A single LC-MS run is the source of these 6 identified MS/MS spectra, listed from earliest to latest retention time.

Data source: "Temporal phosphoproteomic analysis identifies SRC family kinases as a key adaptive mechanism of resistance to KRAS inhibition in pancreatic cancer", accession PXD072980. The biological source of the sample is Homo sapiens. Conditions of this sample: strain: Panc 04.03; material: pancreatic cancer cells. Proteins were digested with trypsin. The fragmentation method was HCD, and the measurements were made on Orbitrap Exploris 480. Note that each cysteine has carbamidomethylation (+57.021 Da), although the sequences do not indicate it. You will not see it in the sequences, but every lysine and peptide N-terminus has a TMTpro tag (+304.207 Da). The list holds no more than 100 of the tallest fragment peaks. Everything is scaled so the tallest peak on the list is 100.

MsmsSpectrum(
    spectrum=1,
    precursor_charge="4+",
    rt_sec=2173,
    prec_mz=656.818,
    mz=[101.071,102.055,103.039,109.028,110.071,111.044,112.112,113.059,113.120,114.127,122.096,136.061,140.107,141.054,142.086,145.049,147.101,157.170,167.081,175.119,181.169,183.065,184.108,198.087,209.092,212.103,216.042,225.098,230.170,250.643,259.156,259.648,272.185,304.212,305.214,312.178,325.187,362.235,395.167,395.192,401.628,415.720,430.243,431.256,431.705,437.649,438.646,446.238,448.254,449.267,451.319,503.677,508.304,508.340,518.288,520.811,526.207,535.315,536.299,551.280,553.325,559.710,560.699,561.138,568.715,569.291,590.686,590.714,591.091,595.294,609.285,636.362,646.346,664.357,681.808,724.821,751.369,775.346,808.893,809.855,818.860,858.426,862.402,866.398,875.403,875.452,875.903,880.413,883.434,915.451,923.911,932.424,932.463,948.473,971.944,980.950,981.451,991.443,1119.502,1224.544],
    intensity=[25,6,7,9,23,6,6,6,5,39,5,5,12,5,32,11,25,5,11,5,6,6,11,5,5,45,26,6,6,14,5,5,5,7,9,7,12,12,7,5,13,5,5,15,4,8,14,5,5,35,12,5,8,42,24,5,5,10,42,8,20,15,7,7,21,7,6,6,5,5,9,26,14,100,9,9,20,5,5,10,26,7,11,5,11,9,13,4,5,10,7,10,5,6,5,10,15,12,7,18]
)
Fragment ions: 101.07 imm Q | 102.06 imm E | 110.07 imm H | 184.11 int. PN-28 | 212.10 int. PN | 216.04 imm Y(ph) | 225.10 int. SH | 305.21 intact tag | 325.19 int. PNL | 362.24 b1 | 431.26 b2-18 | 431.71 y4-18^2 | 449.27 b2 | 451.32 y1 | 508.30 a3 | 508.34 y2 | 518.29 b3-18 | 536.30 b3 | 636.36 a4 | 646.35 b4-18 | 664.36 b4 | 724.82 y9^2 | 751.37 y3 | 775.35 y10^2 | 808.89 b13^2 | 809.86 y11-18^2 | 818.86 y11^2 | 858.43 b6-17 | 862.40 y4-18 | 866.40 y12-18^2 | 875.40 y12^2 | 875.45 b6 | 875.90 y12^2+i | 880.41 y4 | 923.91 y13-17^2 | 932.42 y13^2 | 971.94 y14-18^2 | 980.95 y14^2 | 981.45 y14^2+i | 991.44 y5-17 | 1119.50 y6-18 | 1224.54 y7
Leading candidate: GSSQPNLSTSHSEQEY[Phospho]GK
Confidence: secure, 99%

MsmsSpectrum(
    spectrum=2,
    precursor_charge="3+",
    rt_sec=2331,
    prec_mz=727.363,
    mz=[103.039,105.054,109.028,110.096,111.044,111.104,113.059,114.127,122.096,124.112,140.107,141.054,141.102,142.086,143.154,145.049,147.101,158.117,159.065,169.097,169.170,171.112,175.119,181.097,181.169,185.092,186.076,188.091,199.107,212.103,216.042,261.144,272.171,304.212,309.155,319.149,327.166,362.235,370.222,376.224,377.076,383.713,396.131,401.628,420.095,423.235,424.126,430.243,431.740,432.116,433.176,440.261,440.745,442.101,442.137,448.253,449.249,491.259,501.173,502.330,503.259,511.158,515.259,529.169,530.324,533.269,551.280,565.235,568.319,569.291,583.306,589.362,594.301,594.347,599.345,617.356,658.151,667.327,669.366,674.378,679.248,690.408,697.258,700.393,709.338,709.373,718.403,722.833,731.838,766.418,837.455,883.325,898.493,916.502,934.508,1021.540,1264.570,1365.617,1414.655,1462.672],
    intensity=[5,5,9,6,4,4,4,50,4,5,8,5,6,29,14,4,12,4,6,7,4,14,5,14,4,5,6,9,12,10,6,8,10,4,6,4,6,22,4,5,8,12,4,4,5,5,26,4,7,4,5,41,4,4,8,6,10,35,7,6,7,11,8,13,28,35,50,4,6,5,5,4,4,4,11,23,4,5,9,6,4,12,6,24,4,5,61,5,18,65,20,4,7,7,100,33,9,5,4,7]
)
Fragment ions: 141.10 int. PA-28 | 169.10 int. PA | 171.11 int. TP-28 | 175.12 y1 | 181.10 int. TP-18 | 185.09 int. SP | 199.11 int. TP | 216.04 imm Y(ph) | 272.17 y2 | 309.16 int. PTQ-18 | 327.17 int. PTQ | 362.24 b1 | 383.71 y7^2 | 423.24 y4-17 | 424.13 int. PTY[Phospho]-18 | 432.12 int. TY[Phospho]S | 440.26 y4 | 442.14 int. PTY[Phospho] | 502.33 a3 | 529.17 int. PTY[Phospho]S | 530.32 b3 | 568.32 y5 | 589.36 a4 | 599.35 b4-18 | 617.36 b4 | 669.37 y6 | 690.41 a5 | 697.26 int. PTY[Phospho]SPA | 700.39 b5-18 | 718.40 b5 | 722.83 y13-18^2 | 731.84 y13^2 | 766.42 y7 | 837.46 y8 | 898.49 b7-18 | 916.50 b7 | 934.51 y9 | 1021.54 y10 | 1264.57 y11 | 1365.62 y12 | 1414.66 b11 | 1462.67 y13
Leading candidate: GPASTPTY[Phospho]SPAPTQPAPR
Confidence: secure, 99%

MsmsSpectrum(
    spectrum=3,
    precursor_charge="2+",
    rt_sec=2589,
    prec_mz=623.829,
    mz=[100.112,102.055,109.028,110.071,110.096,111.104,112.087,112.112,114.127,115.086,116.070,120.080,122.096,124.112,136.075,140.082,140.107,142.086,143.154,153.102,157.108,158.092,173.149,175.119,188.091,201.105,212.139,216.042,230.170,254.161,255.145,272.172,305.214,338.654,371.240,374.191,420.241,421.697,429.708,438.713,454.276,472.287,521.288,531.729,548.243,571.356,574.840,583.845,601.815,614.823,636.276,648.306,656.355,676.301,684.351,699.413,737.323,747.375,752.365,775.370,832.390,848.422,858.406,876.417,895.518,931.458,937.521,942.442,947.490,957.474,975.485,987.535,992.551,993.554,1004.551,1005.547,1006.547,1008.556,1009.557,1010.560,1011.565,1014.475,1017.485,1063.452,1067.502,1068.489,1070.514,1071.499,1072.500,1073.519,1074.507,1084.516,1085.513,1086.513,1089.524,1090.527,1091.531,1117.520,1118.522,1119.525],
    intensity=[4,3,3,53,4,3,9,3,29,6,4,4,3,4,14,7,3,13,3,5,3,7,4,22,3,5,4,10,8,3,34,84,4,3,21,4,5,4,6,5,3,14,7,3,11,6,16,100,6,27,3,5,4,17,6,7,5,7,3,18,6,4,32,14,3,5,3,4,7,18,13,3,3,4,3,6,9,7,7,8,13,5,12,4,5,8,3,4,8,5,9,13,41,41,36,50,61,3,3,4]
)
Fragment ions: 112.09 imm R-17 | 136.08 imm Y | 157.11 y1-18 | 158.09 y1-17 | 175.12 y1 | 216.04 imm Y(ph) | 254.16 y2-18 | 255.15 y2-17 | 272.17 y2 | 305.21 intact tag | 371.24 y3 | 454.28 y4-18 | 472.29 y4 | 548.24 b1 | 571.36 y5 | 574.84 precursor-98^2 | 614.82 precursor-18^2 | 648.31 a2 | 676.30 b2 | 699.41 y6 | 747.38 a3 | 775.37 b3 | 848.42 a4 | 858.41 b4-18 | 876.42 b4 | 947.49 a5 | 957.47 b5-18 | 975.49 b5
Leading candidate: Y[Phospho]QVTVPR
Confidence: secure, 99%

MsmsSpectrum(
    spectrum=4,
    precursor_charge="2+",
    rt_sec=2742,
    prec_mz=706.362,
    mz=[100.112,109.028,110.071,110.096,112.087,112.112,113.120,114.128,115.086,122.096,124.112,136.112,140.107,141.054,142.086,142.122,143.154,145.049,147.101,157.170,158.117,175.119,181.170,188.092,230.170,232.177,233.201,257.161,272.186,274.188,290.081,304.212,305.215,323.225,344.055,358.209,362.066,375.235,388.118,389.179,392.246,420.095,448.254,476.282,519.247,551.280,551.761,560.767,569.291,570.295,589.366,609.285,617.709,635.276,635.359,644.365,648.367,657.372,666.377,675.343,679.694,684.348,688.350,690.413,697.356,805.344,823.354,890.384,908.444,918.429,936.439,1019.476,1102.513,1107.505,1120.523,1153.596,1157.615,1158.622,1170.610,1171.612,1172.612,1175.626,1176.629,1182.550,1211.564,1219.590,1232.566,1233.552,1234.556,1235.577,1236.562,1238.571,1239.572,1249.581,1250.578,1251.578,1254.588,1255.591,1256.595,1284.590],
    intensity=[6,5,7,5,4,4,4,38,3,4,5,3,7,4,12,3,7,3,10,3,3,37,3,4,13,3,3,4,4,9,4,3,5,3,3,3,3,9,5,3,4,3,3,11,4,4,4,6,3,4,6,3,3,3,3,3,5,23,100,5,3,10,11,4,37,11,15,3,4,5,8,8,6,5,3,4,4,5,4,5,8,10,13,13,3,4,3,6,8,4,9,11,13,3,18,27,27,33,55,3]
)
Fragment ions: 112.09 imm R-17 | 175.12 y1 | 257.16 y2-17 | 274.19 y2 | 305.22 intact tag | 358.21 y3-17 | 375.24 y3 | 392.25 b1 | 476.28 y4 | 589.37 y5 | 635.28 b2 | 657.37 precursor-98^2 | 690.41 y6 | 697.36 precursor-18^2 | 805.34 b4-18 | 823.35 b4 | 908.44 a5 | 918.43 b5-18 | 936.44 b5 | 1019.48 b6-18 | 1120.52 b7-18 | 1219.59 b8-18
Leading candidate: SY[Phospho]STLTTVR
Confidence: secure, 99%

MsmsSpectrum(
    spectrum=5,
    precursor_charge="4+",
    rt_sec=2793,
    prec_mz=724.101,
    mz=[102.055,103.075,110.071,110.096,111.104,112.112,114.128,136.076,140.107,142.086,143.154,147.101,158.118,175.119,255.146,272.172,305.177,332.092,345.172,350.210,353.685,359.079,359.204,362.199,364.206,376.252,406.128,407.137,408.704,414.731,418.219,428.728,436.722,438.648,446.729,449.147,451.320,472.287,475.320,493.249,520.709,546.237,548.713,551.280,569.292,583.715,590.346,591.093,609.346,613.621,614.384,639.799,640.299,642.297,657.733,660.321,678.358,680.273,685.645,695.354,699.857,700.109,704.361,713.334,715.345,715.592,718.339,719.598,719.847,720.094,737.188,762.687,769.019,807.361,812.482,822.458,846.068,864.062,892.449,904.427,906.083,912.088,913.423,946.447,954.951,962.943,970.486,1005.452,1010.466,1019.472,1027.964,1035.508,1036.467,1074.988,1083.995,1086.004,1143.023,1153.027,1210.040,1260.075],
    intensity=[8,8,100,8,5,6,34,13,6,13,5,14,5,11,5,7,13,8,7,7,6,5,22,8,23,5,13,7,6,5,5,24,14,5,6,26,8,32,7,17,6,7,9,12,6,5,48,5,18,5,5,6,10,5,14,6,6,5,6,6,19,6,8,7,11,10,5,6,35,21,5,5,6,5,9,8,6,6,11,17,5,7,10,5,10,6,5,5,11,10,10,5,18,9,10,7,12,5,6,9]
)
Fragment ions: 102.06 imm E | 110.07 imm H | 136.08 imm Y | 175.12 y1 | 255.15 y2-17 | 272.17 y2 | 305.18 y5^2 | 353.69 y6-17^2 | 359.20 y3 | 362.20 y6^2 | 364.21 b4^2 | 376.25 b1 | 428.73 b5^2 | 472.29 y4 | 475.32 b2 | 493.25 b6^2 | 590.35 b3 | 609.35 y5 | 719.60 precursor-18^4 | 719.85 precursor-17^4 | 720.09 precursor-17^4+i | 822.46 y7 | 904.43 y15^2 | 946.45 y16-17^2 | 954.95 y16^2 | 962.94 b14-18^2 | 1010.47 y17-18^2 | 1019.47 y17^2 | 1027.96 b15-17^2 | 1036.47 b15^2 | 1074.99 y18-18^2 | 1084.00 y18^2 | 1086.00 b16^2 | 1143.02 b17^2 | 1210.04 y20^2
Leading candidate: AVDHEETPVRY[Phospho]SSSEVNHLSPR
Confidence: probable, 95%

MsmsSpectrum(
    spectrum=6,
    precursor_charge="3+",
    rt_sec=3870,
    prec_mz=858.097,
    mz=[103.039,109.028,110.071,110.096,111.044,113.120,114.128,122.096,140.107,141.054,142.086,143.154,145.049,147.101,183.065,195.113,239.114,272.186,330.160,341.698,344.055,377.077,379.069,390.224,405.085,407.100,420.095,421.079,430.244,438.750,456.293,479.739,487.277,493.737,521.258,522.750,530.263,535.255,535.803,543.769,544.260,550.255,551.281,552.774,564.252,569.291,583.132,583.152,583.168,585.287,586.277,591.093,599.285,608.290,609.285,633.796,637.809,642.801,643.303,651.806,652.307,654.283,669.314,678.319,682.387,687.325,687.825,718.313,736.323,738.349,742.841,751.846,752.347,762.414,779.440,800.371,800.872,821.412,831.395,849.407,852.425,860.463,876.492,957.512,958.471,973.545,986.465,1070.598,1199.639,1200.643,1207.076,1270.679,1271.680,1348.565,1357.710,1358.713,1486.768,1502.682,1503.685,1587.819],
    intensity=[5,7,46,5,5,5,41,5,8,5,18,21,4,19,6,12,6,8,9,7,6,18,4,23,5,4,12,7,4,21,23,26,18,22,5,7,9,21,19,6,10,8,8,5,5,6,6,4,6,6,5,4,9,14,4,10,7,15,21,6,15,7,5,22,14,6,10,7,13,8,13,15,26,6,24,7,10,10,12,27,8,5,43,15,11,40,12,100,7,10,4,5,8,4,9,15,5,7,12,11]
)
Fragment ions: 110.07 imm H | 195.11 int. PP | 239.11 int. HT | 341.70 y6^2 | 390.22 y7^2 | 438.75 y8^2 | 456.29 y4 | 487.28 y9^2 | 493.74 b5^2 | 535.26 b6-18^2 | 535.80 y10^2 | 544.26 b6^2 | 599.29 b7-18^2 | 608.29 b7^2 | 642.80 b8-18^2 | 643.30 b8-18^2+i | 651.81 b8^2 | 678.32 b9-18^2 | 682.39 y6 | 687.33 b9^2 | 687.83 b9^2+i | 718.31 b3-18 | 736.32 b3 | 742.84 b10-18^2 | 751.85 b10^2 | 752.35 b10^2+i | 762.41 y7-17 | 779.44 y7 | 800.37 b11^2 | 800.87 b11^2+i | 821.41 a4 | 831.40 b4-18 | 849.41 b4 | 852.43 precursor-17^3 | 876.49 y8 | 958.47 a5 | 973.55 y9 | 986.47 b5 | 1070.60 y10 | 1199.64 y11 | 1200.64 y11+i | 1270.68 y12 | 1271.68 y12+i | 1357.71 y13 | 1358.71 y13+i | 1502.68 b10 | 1503.69 b10+i
Leading candidate: Y[Phospho]STLHTQSAEPPPPPEPARI
Confidence: secure, 99%